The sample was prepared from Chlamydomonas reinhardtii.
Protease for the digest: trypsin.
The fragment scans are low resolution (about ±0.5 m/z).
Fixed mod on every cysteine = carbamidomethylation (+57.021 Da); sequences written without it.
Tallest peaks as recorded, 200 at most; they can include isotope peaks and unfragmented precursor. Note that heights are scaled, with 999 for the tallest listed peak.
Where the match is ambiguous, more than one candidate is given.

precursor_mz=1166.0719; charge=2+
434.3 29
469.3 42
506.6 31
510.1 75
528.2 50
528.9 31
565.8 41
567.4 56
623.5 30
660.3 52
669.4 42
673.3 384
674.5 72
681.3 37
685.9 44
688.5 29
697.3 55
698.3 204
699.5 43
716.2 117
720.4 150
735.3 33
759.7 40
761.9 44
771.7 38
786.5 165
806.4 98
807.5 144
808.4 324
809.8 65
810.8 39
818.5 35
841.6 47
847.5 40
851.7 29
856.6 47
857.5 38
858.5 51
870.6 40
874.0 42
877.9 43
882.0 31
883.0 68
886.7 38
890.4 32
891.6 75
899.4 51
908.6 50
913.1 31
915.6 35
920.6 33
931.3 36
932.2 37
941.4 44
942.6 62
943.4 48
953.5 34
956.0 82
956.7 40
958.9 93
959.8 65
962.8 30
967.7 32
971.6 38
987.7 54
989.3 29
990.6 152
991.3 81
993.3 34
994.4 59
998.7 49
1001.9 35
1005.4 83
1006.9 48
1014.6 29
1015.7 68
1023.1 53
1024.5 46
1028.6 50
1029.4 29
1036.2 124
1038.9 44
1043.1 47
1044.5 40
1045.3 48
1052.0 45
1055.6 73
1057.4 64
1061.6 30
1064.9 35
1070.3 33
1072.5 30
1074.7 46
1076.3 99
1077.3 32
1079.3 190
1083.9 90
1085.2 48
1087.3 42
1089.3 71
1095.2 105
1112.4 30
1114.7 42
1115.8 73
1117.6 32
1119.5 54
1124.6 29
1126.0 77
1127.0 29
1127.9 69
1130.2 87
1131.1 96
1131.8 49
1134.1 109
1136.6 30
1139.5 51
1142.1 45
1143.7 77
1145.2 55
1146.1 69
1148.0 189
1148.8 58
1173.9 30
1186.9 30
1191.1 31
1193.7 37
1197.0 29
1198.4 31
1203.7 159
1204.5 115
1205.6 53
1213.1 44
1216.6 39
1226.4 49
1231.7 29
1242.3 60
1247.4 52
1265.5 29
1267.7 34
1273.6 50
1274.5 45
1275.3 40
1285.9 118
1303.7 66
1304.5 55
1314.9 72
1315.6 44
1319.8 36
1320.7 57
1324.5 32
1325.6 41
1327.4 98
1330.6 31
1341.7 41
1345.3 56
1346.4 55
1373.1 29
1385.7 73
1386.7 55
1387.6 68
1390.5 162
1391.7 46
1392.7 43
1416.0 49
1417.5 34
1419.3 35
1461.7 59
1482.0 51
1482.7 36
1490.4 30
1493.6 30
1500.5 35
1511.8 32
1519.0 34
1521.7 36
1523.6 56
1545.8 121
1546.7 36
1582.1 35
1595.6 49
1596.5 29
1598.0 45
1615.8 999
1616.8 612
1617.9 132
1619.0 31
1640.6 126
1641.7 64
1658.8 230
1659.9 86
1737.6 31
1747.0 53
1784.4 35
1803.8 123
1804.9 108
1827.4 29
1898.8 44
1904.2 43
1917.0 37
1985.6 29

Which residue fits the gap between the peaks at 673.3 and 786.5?
The gap is 113.2, which matches leucine or isoleucine (L/I), residue mass 113.1.

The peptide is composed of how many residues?
Residue count: 28.

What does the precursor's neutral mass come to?
From (m/z − 1.00728) × 2 we get 2330.129 Da.

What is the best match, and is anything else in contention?
AAGSGALGMPGASSTSGGGALPAASATR (99%)

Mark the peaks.
434.3	y4
528.2	b7
673.3	y7
698.3	b9-H2O
699.5	b9-H2O isotope
716.2	b9
786.5	y8
808.4	y19²⁺
857.5	y9
941.4	b12
953.5	y11-H2O
958.9	y22²⁺
971.6	y11
1095.2	y26²⁺
1461.7	y17
1545.8	b20
1546.7	b20 isotope
1615.8	y19
1616.8	y19 isotope
1658.8	b21
1659.9	b21 isotope
1803.8	y21
1804.9	y21 isotope

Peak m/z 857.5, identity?
m/z 857.5, ion y9, the last 9 residues (ALPAASATR), charge 1+.

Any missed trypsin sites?
It has none.

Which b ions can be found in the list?
b7, b9, b12, b20 and b21.